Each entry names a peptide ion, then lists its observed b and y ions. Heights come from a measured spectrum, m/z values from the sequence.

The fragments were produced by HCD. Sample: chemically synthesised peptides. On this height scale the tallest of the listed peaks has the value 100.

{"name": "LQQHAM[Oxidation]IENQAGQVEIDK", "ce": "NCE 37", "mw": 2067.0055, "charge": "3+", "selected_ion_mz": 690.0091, "ions": [[147.113, 31, "y1"], [242.150, 36, "b2"], [262.140, 85, "y2"], [289.656, 9, "b5(2+)"], [363.174, 40, "b6(2+)"], [370.208, 11, "b3"], [375.224, 59, "y3"], [419.716, 9, "b7(2+)"], [484.237, 7, "b8(2+)"], [504.266, 62, "y4"], [507.267, 21, "b4"], [541.258, 11, "b9(2+)"], [578.305, 49, "b5"], [603.335, 48, "y5"], [605.288, 10, "b10(2+)"], [640.806, 3, "b11(2+)"], [725.340, 94, "b6"], [731.393, 10, "y6"], [788.415, 100, "y7"], [838.424, 37, "b7"], [859.452, 64, "y8"], [967.467, 27, "b8"], [987.511, 5, "y9"], [1081.510, 15, "b9"], [1101.553, 11, "y10"], [1230.596, 2, "y11"]]}

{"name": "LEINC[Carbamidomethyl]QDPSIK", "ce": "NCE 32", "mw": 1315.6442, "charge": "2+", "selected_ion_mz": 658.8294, "ions": [[147.113, 28, "y1"], [243.134, 95, "b2"], [260.197, 8, "y2"], [347.229, 8, "y3"], [356.218, 6, "b3"], [444.282, 100, "y4"], [470.261, 6, "b4"], [481.224, 6, "y8(2+)"], [537.766, 4, "y9(2+)"], [559.309, 11, "y5"], [687.367, 13, "y6"], [847.398, 27, "y7"], [873.377, 6, "b7"], [961.441, 54, "y8"], [1074.525, 36, "y9"], [1203.567, 5, "y10"]]}

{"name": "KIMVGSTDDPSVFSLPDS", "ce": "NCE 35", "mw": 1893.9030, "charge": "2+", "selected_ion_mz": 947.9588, "ions": [[106.050, 1, "y1"], [221.077, 7, "y2"], [242.186, 2, "b2"], [318.130, 100, "y3"], [373.227, 4, "b3"], [431.214, 8, "y4"], [472.295, 7, "b4"], [474.229, 1, "b9(2+)"], [522.755, 1, "b10(2+)"], [529.317, 2, "b5"], [566.271, 1, "b11(2+)"], [616.349, 3, "b6"], [717.396, 1, "b7"], [832.423, 5, "b8"], [947.450, 26, "b9"], [948.467, 7, "y9"], [1131.535, 9, "b11"], [1230.604, 7, "b12"]]}

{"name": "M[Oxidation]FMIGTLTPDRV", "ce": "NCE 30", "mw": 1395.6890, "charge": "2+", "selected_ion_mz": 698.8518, "ions": [[274.187, 7, "y2"], [295.111, 63, "b2"], [426.152, 84, "b3"], [486.267, 24, "y4"], [539.236, 7, "b4"], [587.315, 22, "y5"], [700.399, 14, "y6"], [801.446, 14, "y7"], [858.468, 100, "y8"], [971.552, 53, "y9"], [1102.593, 28, "y10"], [1249.661, 4, "y11"]]}

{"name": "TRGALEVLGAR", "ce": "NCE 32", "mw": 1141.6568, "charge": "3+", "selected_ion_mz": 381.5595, "ions": [[158.092, 17, "b3(2+)"], [175.119, 48, "y1"], [208.634, 5, "y4(2+)"], [246.156, 5, "y2"], [250.153, 1, "b5(2+)"], [258.156, 6, "b2"], [303.178, 90, "y3"], [314.674, 1, "b6(2+)"], [315.178, 6, "b3"], [386.215, 20, "b4"], [416.262, 74, "y4"], [449.261, 2, "b9(2+)"], [499.299, 33, "b5"], [515.330, 21, "y5"], [628.341, 100, "b6"], [644.373, 4, "y6"], [727.410, 18, "b7"]]}